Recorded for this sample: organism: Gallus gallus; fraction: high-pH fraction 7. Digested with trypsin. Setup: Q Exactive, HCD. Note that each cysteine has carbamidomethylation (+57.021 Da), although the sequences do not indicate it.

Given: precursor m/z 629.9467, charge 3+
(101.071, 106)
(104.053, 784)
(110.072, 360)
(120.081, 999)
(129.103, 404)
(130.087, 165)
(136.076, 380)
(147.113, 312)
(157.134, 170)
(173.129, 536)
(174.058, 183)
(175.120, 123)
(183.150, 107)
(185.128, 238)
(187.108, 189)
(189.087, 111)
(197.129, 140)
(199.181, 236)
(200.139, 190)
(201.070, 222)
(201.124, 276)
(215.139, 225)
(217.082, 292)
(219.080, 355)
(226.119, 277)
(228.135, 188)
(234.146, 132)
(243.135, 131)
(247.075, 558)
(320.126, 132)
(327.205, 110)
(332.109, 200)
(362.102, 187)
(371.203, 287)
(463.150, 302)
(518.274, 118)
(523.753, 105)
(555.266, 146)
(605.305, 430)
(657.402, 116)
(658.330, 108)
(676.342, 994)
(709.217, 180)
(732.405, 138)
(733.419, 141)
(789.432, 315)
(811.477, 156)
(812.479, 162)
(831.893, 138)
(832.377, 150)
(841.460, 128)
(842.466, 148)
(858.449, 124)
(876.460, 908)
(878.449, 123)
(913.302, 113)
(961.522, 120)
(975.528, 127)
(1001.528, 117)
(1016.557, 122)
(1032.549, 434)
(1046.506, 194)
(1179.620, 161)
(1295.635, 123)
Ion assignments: {"y1": 147.113, "y2": 234.146, "y3": 371.203, "y4": 518.274, "y5": 605.305, "y6": 676.342, "y7": 789.432, "y8": 876.460, "y9": 975.528, "y10": 1032.549, "y11": 1179.620, "b2": 247.075, "b4": 463.150, "b6": 709.217, "b8": 913.302, "y1-H2O": 129.103, "y1-NH3": 130.087, "y6-H2O": 658.330, "y8-H2O": 858.449, "a2": 219.080, "a3": 320.126, "internal IA-CO": 157.134, "internal SI-CO": 173.129, "internal IA": 185.128, "internal VS": 187.108, "internal DT-CO": 189.087, "internal SI": 201.124, "internal DT": 217.082, "internal DTD": 332.109, "internal DMD": 362.102, "M immonium": 104.053, "H immonium": 110.072, "F immonium": 120.081}
Peptide: MDTDMDFGVSIASFHSK
ID confidence: 0.99
Modified residues: none; Elemental formula: C81H122N20O28S2; Error: +0.2 ppm; Intensity explained: 69%; Protein match: Zinc finger protein 414 (ZNF414, A0A8V1AJ62); Organism: Gallus gallus; Precursor neutral mass: 1886.818 Da